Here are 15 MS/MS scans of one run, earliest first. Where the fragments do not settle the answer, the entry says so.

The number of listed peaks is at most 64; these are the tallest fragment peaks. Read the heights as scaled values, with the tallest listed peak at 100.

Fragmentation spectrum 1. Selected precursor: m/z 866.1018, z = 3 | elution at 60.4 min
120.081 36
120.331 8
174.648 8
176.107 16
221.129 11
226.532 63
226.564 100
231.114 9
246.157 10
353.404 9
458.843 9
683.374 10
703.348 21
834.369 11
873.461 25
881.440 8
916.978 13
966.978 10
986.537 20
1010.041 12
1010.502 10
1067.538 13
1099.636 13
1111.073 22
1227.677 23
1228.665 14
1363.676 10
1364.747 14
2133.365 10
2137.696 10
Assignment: FTQSNSVAYAYHGAIIGIGAGQQSR, probability 90%
Matched intensity: 39%; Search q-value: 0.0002; Protein: MGS-like domain-containing protein (FOMPIDRAFT_1060110, S8ECN6); Precursor neutral mass: 2595.284 Da
What each peak is:
120.081 36 imm(F)
120.331 8 unknown
174.648 8 unknown
176.107 16 unknown
221.129 11 a2
226.532 63 unknown
226.564 100 unknown
231.114 9 b2-18
246.157 10 unknown
353.404 9 unknown
458.843 9 unknown
683.374 10 unknown
703.348 21 y7
834.369 11 unknown
873.461 25 y9
881.440 8 y17^2
916.978 13 y18^2
966.978 10 b19-18^2
986.537 20 y10
1010.041 12 y20^2
1010.502 10 unknown
1067.538 13 unknown
1099.636 13 y11
1111.073 22 unknown
1227.677 23 y13
1228.665 14 unknown
1363.676 10 unknown
1364.747 14 y14
2133.365 10 unknown
2137.696 10 unknown

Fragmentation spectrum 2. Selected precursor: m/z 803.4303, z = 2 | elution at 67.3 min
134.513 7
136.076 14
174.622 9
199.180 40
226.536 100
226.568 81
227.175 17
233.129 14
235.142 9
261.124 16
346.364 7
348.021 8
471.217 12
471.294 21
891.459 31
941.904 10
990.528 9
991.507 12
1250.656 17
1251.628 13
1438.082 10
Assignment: LIEPYVAYGEPNLK, probability 90%
Matched intensity: 33%; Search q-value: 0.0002; Protein: 60S ribosomal protein L7 (FOMPIDRAFT_1024565, S8E162); Precursor neutral mass: 1604.846 Da
What each peak is:
134.513 7 unknown
136.076 14 imm(Y)
174.622 9 unknown
199.180 40 a2
226.536 100 unknown
226.568 81 unknown
227.175 17 b2
233.129 14 unknown
235.142 9 unknown
261.124 16 unknown
346.364 7 unknown
348.021 8 unknown
471.217 12 unknown
471.294 21 y4
891.459 31 y8
941.904 10 unknown
990.528 9 y9
991.507 12 unknown
1250.656 17 y11
1251.628 13 unknown
1438.082 10 unknown

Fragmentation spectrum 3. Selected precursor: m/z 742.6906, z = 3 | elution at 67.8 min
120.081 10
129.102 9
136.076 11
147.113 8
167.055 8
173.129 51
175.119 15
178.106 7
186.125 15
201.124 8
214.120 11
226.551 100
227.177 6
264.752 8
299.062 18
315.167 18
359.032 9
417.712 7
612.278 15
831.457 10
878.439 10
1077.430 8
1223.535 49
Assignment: TVNVANSFGIPFEEDEKDSK, probability 60%
Precursor neutral mass: 2225.050 Da
What each peak is:
120.081 10 imm(F)
129.102 9 y1-18
136.076 11 unknown
147.113 8 y1
167.055 8 unknown
173.129 51 a2
175.119 15 unknown
178.106 7 unknown
186.125 15 unknown
201.124 8 b2
214.120 11 unknown
226.551 100 unknown
227.177 6 unknown
264.752 8 unknown
299.062 18 unknown
315.167 18 b3
359.032 9 unknown
417.712 7 unknown
612.278 15 y10^2
831.457 10 unknown
878.439 10 unknown
1077.430 8 unknown
1223.535 49 y10

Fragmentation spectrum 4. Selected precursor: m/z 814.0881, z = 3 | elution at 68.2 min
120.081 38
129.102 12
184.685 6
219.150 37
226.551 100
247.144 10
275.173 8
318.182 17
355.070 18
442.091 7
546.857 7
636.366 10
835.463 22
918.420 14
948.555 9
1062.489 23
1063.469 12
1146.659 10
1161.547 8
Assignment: FVSNEFQANKEPTIGAAFLTQK, probability 90%
Matched intensity: 42%; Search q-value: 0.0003; Precursor neutral mass: 2439.242 Da
What each peak is:
120.081 38 imm(F)
129.102 12 y1-18
184.685 6 unknown
219.150 37 a2
226.551 100 unknown
247.144 10 b2
275.173 8 y2
318.182 17 unknown
355.070 18 unknown
442.091 7 unknown
546.857 7 unknown
636.366 10 y5
835.463 22 y8
918.420 14 unknown
948.555 9 y9
1062.489 23 unknown
1063.469 12 unknown
1146.659 10 y11
1161.547 8 unknown

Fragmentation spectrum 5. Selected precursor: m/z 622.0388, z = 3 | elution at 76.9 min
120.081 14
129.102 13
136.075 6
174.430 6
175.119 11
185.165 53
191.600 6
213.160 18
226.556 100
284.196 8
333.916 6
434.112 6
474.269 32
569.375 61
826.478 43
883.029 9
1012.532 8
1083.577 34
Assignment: VIAATNRIDILDPALLR, probability 90%
Matched intensity: 47%; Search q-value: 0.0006; Precursor neutral mass: 1863.095 Da
What each peak is:
120.081 14 unknown
129.102 13 unknown
136.075 6 unknown
174.430 6 unknown
175.119 11 y1
185.165 53 a2
191.600 6 unknown
213.160 18 b2
226.556 100 unknown
284.196 8 b3
333.916 6 unknown
434.112 6 unknown
474.269 32 unknown
569.375 61 y5
826.478 43 y15^2
883.029 9 y16^2
1012.532 8 unknown
1083.577 34 unknown

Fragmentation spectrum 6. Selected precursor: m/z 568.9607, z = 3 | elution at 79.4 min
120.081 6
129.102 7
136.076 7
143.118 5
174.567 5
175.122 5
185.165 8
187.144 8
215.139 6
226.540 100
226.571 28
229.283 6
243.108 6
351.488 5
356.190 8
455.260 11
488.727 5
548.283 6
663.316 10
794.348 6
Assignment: VLNQILTEMDGMNVK, probability 90%
Matched intensity: 20%; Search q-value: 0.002; Protein: Valosin-containing protein (DAEQUDRAFT_710498, A0A165QCI0); Precursor neutral mass: 1703.860 Da
What each peak is:
120.081 6 unknown
129.102 7 y1-18
136.076 7 unknown
143.118 5 unknown
174.567 5 unknown
175.122 5 unknown
185.165 8 a2
187.144 8 unknown
215.139 6 unknown
226.540 100 unknown
226.571 28 unknown
229.283 6 unknown
243.108 6 unknown
351.488 5 unknown
356.190 8 unknown
455.260 11 b4
488.727 5 unknown
548.283 6 y5
663.316 10 y6
794.348 6 y7

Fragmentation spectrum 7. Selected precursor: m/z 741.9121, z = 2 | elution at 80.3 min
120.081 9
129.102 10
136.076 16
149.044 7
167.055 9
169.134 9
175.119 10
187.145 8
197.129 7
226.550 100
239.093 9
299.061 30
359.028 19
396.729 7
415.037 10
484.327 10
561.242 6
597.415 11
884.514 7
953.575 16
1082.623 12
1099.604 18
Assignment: ADLTEDQILPVLR, probability 90%
Matched intensity: 17%; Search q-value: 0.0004; Precursor neutral mass: 1481.810 Da
What each peak is:
120.081 9 unknown
129.102 10 unknown
136.076 16 unknown
149.044 7 unknown
167.055 9 unknown
169.134 9 unknown
175.119 10 y1
187.145 8 unknown
197.129 7 unknown
226.550 100 unknown
239.093 9 unknown
299.061 30 unknown
359.028 19 unknown
396.729 7 unknown
415.037 10 unknown
484.327 10 y4
561.242 6 unknown
597.415 11 y5
884.514 7 unknown
953.575 16 y8
1082.623 12 y9
1099.604 18 unknown

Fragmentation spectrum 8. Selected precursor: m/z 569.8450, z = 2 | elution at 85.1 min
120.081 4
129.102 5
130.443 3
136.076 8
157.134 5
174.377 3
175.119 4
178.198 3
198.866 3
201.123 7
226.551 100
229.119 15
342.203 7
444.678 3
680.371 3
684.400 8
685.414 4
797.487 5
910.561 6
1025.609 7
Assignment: IDILDPALLR, probability 99%
Matched intensity: 29%; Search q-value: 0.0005; Precursor neutral mass: 1137.675 Da
What each peak is:
120.081 4 unknown
129.102 5 unknown
130.443 3 unknown
136.076 8 unknown
157.134 5 unknown
174.377 3 unknown
175.119 4 y1
178.198 3 unknown
198.866 3 unknown
201.123 7 a2
226.551 100 unknown
229.119 15 b2
342.203 7 b3
444.678 3 unknown
680.371 3 unknown
684.400 8 y6
685.414 4 unknown
797.487 5 y7
910.561 6 y8
1025.609 7 y9

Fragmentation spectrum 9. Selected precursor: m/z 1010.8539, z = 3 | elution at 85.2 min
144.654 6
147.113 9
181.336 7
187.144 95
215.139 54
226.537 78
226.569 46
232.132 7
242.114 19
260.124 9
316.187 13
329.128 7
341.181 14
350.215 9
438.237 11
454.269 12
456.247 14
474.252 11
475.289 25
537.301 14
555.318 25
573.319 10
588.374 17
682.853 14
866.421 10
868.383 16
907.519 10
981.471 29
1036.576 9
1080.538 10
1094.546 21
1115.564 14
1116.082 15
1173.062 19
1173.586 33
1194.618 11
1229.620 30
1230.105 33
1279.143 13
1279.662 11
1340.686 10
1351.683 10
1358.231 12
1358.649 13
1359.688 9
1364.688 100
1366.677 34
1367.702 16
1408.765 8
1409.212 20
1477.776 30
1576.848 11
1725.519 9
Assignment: TLTGTVIDSGDGVTHVIPC[+57.0215]AEGYVIGSAIK, probability 90%
Matched intensity: 52%; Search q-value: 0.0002; Precursor neutral mass: 3029.540 Da
What each peak is:
144.654 6 unknown
147.113 9 y1
181.336 7 unknown
187.144 95 a2
215.139 54 b2
226.537 78 unknown
226.569 46 unknown
232.132 7 unknown
242.114 19 internal TGT-18
260.124 9 internal TGT
316.187 13 b3
329.128 7 internal PC[+57.0215]A
341.181 14 unknown
350.215 9 unknown
438.237 11 unknown
454.269 12 y9^2
456.247 14 b5-18
474.252 11 b5
475.289 25 y5
537.301 14 unknown
555.318 25 b6-18
573.319 10 b6
588.374 17 y6
682.853 14 y13^2
866.421 10 unknown
868.383 16 unknown
907.519 10 y9
981.471 29 unknown
1036.576 9 y10
1080.538 10 unknown
1094.546 21 unknown
1115.564 14 y22^2
1116.082 15 unknown
1173.062 19 y23^2
1173.586 33 unknown
1194.618 11 unknown
1229.620 30 y24^2
1230.105 33 unknown
1279.143 13 y25^2
1279.662 11 unknown
1340.686 10 unknown
1351.683 10 unknown
1358.231 12 unknown
1358.649 13 unknown
1359.688 9 unknown
1364.688 100 y13
1366.677 34 unknown
1367.702 16 unknown
1408.765 8 unknown
1409.212 20 unknown
1477.776 30 y14
1576.848 11 y15
1725.519 9 unknown

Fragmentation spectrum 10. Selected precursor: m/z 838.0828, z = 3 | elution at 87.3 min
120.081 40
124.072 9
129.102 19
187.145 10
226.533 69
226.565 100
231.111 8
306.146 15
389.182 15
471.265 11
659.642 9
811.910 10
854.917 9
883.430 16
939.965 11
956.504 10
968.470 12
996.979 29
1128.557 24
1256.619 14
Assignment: SAFTLGGLGSGFANDADELRDLSAK, probability 90%
Matched intensity: 41%; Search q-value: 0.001; Protein: Ammonium-dependent carbamoyl phosphate synthetase (FOMPIDRAFT_95678, S8FML4); Precursor neutral mass: 2511.227 Da
What each peak is:
120.081 40 imm(F)
124.072 9 unknown
129.102 19 y1-18
187.145 10 unknown
226.533 69 unknown
226.565 100 unknown
231.111 8 unknown
306.146 15 b3
389.182 15 b4-18
471.265 11 unknown
659.642 9 unknown
811.910 10 unknown
854.917 9 y16^2
883.430 16 y17^2
939.965 11 y18^2
956.504 10 unknown
968.470 12 y19^2
996.979 29 y20^2
1128.557 24 unknown
1256.619 14 prec^2

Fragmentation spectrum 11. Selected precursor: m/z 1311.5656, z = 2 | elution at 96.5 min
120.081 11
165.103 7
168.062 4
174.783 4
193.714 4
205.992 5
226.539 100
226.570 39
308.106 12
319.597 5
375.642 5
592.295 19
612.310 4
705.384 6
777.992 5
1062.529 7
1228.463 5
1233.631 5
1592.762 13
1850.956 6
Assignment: FC[+57.0215]FEGMEESGSEGLDELISSEAAK, probability 60%
Precursor neutral mass: 2621.117 Da
What each peak is:
120.081 11 imm(F)
165.103 7 unknown
168.062 4 unknown
174.783 4 unknown
193.714 4 unknown
205.992 5 unknown
226.539 100 unknown
226.570 39 unknown
308.106 12 b2
319.597 5 unknown
375.642 5 unknown
592.295 19 y6
612.310 4 unknown
705.384 6 y7
777.992 5 unknown
1062.529 7 y10
1228.463 5 unknown
1233.631 5 unknown
1592.762 13 y16
1850.956 6 unknown

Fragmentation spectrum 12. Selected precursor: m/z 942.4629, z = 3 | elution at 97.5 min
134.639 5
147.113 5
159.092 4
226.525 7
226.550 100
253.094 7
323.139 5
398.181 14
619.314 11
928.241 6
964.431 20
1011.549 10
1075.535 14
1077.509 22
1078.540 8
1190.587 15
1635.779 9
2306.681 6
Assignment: HDPIGVC[+57.0215]GQIIPWNYPIQM[+15.9949]WAWK, probability 90%
Matched intensity: 46%; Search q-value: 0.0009; Protein: Aldehyde dehydrogenase domain-containing protein (FOMPIDRAFT_1168103, S8DXK2); Precursor neutral mass: 2824.367 Da
What each peak is:
134.639 5 unknown
147.113 5 y1
159.092 4 imm(W)
226.525 7 unknown
226.550 100 unknown
253.094 7 b2
323.139 5 unknown
398.181 14 internal PWN
619.314 11 b6
928.241 6 unknown
964.431 20 b9
1011.549 10 unknown
1075.535 14 y8
1077.509 22 b10
1078.540 8 unknown
1190.587 15 b11
1635.779 9 y12
2306.681 6 unknown

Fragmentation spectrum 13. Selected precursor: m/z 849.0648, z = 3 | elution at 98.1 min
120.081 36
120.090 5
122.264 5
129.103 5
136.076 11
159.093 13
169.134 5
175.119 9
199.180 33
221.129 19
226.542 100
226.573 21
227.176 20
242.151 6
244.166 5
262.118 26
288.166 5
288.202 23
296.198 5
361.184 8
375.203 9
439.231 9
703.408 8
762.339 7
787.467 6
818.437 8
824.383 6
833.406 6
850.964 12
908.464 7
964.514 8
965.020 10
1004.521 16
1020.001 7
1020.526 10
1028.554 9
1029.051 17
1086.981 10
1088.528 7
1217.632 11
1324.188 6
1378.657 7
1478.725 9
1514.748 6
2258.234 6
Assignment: ILFGGYDDWTC[+57.0215]NVWDTLKGER, probability 90%
Matched intensity: 39%; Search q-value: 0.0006; Protein: G-protein beta subunit (DAEQUDRAFT_685327, A0A165T4Z8); Precursor neutral mass: 2544.173 Da
What each peak is:
120.081 36 imm(F)
120.090 5 unknown
122.264 5 unknown
129.103 5 unknown
136.076 11 imm(Y)
159.093 13 imm(W)
169.134 5 unknown
175.119 9 y1
199.180 33 a2
221.129 19 unknown
226.542 100 unknown
226.573 21 unknown
227.176 20 b2
242.151 6 unknown
244.166 5 unknown
262.118 26 internal FGG
288.166 5 unknown
288.202 23 unknown
296.198 5 unknown
361.184 8 y3
375.203 9 internal LFGG
439.231 9 unknown
703.408 8 y6
762.339 7 unknown
787.467 6 unknown
818.437 8 y7
824.383 6 y13-17^2
833.406 6 unknown
850.964 12 unknown
908.464 7 unknown
964.514 8 unknown
965.020 10 unknown
1004.521 16 y8
1020.001 7 unknown
1020.526 10 unknown
1028.554 9 unknown
1029.051 17 unknown
1086.981 10 unknown
1088.528 7 unknown
1217.632 11 y10
1324.188 6 unknown
1378.657 7 unknown
1478.725 9 y12
1514.748 6 unknown
2258.234 6 unknown

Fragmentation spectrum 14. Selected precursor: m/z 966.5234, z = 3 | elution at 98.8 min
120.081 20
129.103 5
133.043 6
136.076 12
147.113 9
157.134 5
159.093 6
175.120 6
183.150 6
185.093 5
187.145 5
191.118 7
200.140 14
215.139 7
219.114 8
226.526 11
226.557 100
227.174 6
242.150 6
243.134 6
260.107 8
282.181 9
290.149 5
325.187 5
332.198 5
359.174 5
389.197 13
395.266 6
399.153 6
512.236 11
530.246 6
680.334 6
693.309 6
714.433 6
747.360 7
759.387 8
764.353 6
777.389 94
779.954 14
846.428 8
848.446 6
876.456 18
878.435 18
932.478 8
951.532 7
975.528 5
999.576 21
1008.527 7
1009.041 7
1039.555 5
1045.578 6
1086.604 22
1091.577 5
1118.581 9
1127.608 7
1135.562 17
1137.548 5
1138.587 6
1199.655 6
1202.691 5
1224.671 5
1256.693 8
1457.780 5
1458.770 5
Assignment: AFASALDAVPLALAENSGLSPIETLAEVK, probability 90%
Matched intensity: 20%; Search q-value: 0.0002; Precursor neutral mass: 2896.548 Da
What each peak is:
120.081 20 imm(F)
129.103 5 y1-18
133.043 6 unknown
136.076 12 unknown
147.113 9 y1
157.134 5 unknown
159.093 6 unknown
175.120 6 unknown
183.150 6 unknown
185.093 5 unknown
187.145 5 unknown
191.118 7 a2
200.140 14 unknown
215.139 7 unknown
219.114 8 b2
226.526 11 unknown
226.557 100 unknown
227.174 6 unknown
242.150 6 unknown
243.134 6 unknown
260.107 8 unknown
282.181 9 unknown
290.149 5 b3
325.187 5 unknown
332.198 5 unknown
359.174 5 b4-18
389.197 13 unknown
395.266 6 unknown
399.153 6 unknown
512.236 11 unknown
530.246 6 unknown
680.334 6 unknown
693.309 6 unknown
714.433 6 unknown
747.360 7 b8
759.387 8 unknown
764.353 6 unknown
777.389 94 unknown
779.954 14 unknown
846.428 8 b9
848.446 6 unknown
876.456 18 unknown
878.435 18 unknown
932.478 8 unknown
951.532 7 unknown
975.528 5 unknown
999.576 21 y9
1008.527 7 unknown
1009.041 7 unknown
1039.555 5 unknown
1045.578 6 unknown
1086.604 22 y10
1091.577 5 unknown
1118.581 9 unknown
1127.608 7 b12
1135.562 17 unknown
1137.548 5 unknown
1138.587 6 unknown
1199.655 6 unknown
1202.691 5 unknown
1224.671 5 unknown
1256.693 8 y12
1457.780 5 y14
1458.770 5 unknown

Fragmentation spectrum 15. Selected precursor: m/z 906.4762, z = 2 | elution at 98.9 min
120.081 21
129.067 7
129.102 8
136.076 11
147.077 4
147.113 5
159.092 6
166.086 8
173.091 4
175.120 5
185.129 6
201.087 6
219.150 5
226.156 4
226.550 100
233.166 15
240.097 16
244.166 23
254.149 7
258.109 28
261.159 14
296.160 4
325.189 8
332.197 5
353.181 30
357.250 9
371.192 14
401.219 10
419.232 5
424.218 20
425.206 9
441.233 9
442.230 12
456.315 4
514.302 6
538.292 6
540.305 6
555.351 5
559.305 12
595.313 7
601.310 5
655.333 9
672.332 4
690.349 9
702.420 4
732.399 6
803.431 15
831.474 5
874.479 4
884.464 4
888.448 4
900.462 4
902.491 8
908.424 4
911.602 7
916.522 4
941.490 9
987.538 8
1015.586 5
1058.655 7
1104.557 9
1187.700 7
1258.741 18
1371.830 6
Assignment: [-17.0265]-QIAELGIYPAVDPLDSK, probability 90%
Matched intensity: 12%; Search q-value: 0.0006; Precursor neutral mass: 1810.938 Da
What each peak is:
120.081 21 unknown
129.067 7 unknown
129.102 8 y1-18
136.076 11 imm(Y)
147.077 4 unknown
147.113 5 y1
159.092 6 unknown
166.086 8 unknown
173.091 4 unknown
175.120 5 unknown
185.129 6 unknown
201.087 6 unknown
219.150 5 unknown
226.156 4 unknown
226.550 100 unknown
233.166 15 unknown
240.097 16 unknown
244.166 23 unknown
254.149 7 unknown
258.109 28 unknown
261.159 14 unknown
296.160 4 b3
325.189 8 unknown
332.197 5 unknown
353.181 30 unknown
357.250 9 unknown
371.192 14 unknown
401.219 10 unknown
419.232 5 unknown
424.218 20 unknown
425.206 9 b4
441.233 9 unknown
442.230 12 unknown
456.315 4 unknown
514.302 6 unknown
538.292 6 b5
540.305 6 unknown
555.351 5 unknown
559.305 12 y5
595.313 7 b6
601.310 5 unknown
655.333 9 unknown
672.332 4 unknown
690.349 9 unknown
702.420 4 unknown
732.399 6 unknown
803.431 15 unknown
831.474 5 unknown
874.479 4 unknown
884.464 4 unknown
888.448 4 unknown
900.462 4 unknown
902.491 8 unknown
908.424 4 unknown
911.602 7 unknown
916.522 4 unknown
941.490 9 y9
987.538 8 unknown
1015.586 5 unknown
1058.655 7 unknown
1104.557 9 y10
1187.700 7 unknown
1258.741 18 unknown
1371.830 6 unknown

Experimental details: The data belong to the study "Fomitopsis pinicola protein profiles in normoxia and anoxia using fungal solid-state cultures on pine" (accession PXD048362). The sample was prepared from Fomitopsis pinicola. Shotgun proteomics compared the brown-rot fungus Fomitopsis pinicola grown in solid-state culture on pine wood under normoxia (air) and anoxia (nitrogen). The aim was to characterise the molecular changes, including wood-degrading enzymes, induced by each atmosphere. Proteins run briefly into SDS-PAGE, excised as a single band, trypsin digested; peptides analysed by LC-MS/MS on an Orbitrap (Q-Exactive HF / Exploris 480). The digesting enzyme was trypsin. MS instrument: Orbitrap Exploris 480.